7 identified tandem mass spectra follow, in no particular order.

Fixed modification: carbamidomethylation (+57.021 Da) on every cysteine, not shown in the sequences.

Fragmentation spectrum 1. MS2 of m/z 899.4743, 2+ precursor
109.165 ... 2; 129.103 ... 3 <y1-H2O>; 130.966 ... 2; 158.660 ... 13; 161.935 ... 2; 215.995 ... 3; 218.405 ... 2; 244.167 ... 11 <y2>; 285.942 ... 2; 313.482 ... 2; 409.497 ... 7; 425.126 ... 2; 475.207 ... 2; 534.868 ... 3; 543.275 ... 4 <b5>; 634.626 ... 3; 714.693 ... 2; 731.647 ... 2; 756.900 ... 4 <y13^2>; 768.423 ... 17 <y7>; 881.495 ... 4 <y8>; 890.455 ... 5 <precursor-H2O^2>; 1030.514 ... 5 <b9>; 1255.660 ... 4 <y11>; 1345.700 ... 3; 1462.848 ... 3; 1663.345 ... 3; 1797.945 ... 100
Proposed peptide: GLDKETCLIPAVQEPK
Posterior probability: 90%

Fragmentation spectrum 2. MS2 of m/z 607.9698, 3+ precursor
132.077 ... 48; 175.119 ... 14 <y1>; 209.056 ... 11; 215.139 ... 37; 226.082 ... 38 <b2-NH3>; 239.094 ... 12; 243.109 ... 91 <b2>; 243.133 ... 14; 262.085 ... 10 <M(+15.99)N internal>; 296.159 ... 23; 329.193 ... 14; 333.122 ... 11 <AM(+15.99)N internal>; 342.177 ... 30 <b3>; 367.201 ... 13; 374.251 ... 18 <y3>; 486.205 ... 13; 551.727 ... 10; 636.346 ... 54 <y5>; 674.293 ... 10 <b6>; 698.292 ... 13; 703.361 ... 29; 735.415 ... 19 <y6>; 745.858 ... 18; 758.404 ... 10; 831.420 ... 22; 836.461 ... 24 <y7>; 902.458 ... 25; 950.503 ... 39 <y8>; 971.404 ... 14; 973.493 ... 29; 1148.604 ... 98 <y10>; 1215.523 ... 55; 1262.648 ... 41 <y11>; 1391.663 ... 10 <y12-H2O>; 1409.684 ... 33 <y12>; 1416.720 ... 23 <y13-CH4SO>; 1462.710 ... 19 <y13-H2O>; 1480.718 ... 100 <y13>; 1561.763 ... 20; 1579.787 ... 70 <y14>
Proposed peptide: NQVAM(+15.99)NPTNTVFDAKR
Posterior probability: 99%

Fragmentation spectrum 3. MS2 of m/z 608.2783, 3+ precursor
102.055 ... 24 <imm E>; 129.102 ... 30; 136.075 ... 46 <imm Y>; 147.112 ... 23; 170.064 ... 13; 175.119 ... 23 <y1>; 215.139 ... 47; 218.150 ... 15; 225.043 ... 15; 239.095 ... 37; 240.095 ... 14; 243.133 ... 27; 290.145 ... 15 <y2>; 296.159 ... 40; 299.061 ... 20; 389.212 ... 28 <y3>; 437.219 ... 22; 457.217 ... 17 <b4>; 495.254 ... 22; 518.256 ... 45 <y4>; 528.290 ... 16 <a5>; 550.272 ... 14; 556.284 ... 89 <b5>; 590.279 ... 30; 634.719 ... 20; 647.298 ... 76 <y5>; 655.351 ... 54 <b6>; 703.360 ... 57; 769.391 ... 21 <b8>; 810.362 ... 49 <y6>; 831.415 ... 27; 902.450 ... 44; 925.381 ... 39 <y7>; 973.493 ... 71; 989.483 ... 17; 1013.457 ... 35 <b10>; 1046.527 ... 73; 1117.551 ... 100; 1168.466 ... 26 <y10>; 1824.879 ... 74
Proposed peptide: RNEGVVGGEDYEEVDR
Posterior probability: 99%

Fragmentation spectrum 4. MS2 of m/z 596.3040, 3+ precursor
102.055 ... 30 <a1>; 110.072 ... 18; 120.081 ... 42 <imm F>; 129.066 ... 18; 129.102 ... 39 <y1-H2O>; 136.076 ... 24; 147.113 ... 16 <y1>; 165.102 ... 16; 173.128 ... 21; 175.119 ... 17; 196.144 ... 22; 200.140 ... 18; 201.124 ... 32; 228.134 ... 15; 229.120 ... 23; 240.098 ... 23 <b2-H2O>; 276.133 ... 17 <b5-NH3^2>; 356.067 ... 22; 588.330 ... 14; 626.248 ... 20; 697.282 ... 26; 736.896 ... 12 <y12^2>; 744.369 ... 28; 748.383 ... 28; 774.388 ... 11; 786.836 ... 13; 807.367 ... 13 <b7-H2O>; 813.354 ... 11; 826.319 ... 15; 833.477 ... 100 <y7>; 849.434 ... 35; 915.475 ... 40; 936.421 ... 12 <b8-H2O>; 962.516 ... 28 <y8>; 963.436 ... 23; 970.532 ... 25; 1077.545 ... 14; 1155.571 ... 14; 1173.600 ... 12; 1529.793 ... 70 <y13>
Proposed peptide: EQGPREQEPELSFLK
Posterior probability: 90%

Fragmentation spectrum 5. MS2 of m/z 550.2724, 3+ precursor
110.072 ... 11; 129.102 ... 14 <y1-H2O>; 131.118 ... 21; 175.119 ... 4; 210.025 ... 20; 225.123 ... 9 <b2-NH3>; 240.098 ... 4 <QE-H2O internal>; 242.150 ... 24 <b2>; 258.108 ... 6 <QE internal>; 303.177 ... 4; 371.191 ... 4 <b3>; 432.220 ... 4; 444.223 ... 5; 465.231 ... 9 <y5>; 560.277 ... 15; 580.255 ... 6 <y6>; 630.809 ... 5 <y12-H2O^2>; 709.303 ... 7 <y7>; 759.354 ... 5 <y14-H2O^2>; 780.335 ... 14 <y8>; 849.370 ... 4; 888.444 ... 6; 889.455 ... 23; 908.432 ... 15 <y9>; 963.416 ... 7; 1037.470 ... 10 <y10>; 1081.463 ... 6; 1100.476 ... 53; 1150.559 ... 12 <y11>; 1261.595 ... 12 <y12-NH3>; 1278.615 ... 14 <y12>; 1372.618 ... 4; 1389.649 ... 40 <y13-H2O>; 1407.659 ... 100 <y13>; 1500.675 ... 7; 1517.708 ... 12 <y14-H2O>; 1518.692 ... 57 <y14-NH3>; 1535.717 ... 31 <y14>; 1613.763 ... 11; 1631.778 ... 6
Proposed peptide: LQEQLEKAEDGSSSK
Posterior probability: 99%

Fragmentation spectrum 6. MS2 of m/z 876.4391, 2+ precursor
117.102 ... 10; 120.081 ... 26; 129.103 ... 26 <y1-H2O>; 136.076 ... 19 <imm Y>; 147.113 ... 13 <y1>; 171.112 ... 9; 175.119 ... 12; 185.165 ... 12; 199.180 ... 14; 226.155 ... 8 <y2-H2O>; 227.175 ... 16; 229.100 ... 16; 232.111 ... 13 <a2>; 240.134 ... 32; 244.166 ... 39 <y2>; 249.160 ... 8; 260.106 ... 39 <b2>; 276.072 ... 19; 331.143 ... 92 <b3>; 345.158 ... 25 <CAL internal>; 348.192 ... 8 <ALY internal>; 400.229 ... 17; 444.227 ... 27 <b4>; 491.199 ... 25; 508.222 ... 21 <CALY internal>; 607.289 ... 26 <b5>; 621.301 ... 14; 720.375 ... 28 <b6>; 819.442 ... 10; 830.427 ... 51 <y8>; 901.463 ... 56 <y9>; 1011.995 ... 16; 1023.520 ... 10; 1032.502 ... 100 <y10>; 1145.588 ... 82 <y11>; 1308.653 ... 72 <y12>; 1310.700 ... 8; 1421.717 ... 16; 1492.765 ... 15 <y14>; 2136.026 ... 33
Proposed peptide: VCALYIMAGTVDDVPK
Posterior probability: 99%

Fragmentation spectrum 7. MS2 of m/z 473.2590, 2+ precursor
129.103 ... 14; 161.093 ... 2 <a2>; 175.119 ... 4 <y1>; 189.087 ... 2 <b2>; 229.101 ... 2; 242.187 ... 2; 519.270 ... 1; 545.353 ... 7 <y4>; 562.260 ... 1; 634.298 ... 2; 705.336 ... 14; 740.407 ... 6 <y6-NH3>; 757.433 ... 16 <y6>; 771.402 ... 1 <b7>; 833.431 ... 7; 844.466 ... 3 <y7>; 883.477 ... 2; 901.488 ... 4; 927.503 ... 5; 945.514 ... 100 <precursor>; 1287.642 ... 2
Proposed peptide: TSPDTLRR
Posterior probability: 90%

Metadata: Source organism: Homo sapiens. Peptides were generated by digestion with trypsin. Measured on Q Exactive Plus. Where isotope peaks gave a fragment's charge, it was converted to its singly charged m/z.